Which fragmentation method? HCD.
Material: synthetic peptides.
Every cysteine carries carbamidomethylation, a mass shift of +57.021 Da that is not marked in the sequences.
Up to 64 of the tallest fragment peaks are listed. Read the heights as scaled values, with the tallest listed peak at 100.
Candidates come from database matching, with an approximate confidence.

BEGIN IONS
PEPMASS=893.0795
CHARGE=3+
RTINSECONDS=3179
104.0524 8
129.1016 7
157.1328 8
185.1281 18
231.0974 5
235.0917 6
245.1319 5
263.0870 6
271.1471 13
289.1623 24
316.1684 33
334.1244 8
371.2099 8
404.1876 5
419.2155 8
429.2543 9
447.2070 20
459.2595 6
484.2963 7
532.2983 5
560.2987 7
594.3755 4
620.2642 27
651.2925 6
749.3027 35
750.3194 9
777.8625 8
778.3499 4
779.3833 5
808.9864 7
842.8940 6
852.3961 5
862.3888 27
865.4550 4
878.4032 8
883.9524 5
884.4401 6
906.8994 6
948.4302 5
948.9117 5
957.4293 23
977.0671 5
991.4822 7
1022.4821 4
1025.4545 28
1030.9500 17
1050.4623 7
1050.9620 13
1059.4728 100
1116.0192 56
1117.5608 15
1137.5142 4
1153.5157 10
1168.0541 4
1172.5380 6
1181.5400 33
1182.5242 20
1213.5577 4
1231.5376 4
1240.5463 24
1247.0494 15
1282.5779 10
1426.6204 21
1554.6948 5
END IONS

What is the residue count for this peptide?
Residue count: 22.

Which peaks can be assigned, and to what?
104.05 [immonium M] | 157.13 [a2] | 185.13 [b2] | 231.10 [int(TE)] | 235.09 [int(MM-28)] | 245.13 [int(ML)] | 263.09 [int(MM)] | 289.16 [y2] | 316.17 [b3] | 334.12 [int(AMM)] | 404.19 [y3] | 419.22 [a4] | 447.21 [b4] | 532.30 [a5] | 560.30 [b5] | 620.26 [y5] | 749.30 [y6] | 777.86 [y12^2] | 862.39 [y7] | 906.90 [y14^2] | 948.43 [y15-18^2] | 948.91 [y15-17^2] | 957.43 [y15^2] | 1025.45 [y8] | 1030.95 [y16^2] | 1050.46 [y17-18^2] | 1050.96 [y17-17^2] | 1059.47 [y17^2] | 1116.02 [y18^2] | 1137.51 [b19^2] | 1153.52 [y9] | 1172.54 [y19-18^2] | 1181.54 [y19^2] | 1240.55 [y10] | 1247.05 [y20^2] | 1282.58 [y21^2] | 1426.62 [y11] | 1554.69 [y12]

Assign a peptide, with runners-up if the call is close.
LAMMLGFTEEKWSQYLESEDNR
Est. probability: 0.99